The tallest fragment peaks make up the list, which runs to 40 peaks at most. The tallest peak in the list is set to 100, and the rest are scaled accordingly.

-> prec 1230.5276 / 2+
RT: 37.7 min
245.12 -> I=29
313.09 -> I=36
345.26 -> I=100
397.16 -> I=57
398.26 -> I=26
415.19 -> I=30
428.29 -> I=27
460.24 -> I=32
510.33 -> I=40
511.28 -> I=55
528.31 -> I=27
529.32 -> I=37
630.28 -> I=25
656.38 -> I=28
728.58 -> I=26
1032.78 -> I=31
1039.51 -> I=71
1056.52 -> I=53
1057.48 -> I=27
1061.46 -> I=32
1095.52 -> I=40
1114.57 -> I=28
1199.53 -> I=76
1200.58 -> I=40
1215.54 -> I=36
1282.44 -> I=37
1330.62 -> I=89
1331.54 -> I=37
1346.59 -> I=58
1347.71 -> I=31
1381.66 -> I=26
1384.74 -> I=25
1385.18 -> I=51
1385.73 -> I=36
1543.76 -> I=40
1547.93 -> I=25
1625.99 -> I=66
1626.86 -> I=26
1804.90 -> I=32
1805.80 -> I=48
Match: GAAGSAIQNMNVM[Oxidation]C[Carbamidomethyl]GFDEMDGLR
Confidence: low
Other candidates: GAAGSAIQNM[Oxidation]NVMC[Carbamidomethyl]GFDEMDGLR - very low
Taxon: Nitrosopumilus maritimus | Observed mass: 2459.041 Da
What each peak is for the first candidate: 345.26 [y3], 1199.53 [y10], 1039.51 [y9], 1346.59 [y11], 397.16 [b6-H2O], 1200.58 [y10 isotope], 510.33 [b7-H2O], 1804.90 [y15], 460.24 [y4], 1347.71 [y11 isotope], 415.19 [b6], 656.38 [b8], 1114.57 [b12], 528.31 [b7]

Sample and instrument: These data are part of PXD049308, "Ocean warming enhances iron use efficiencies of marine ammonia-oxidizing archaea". The specimen is from Nitrosopumilus maritimus SCM1. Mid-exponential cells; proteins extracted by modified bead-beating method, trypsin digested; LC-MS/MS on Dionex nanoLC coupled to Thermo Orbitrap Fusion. Sample details: strain: SCM1; material: whole cells; medium: trace metal clean medium with 1 mM ammonia. Proteolysis was carried out with trypsin. What were the spectra measured on? Orbitrap Fusion. Fragments were measured at unit resolution, so match them within 0.5 m/z.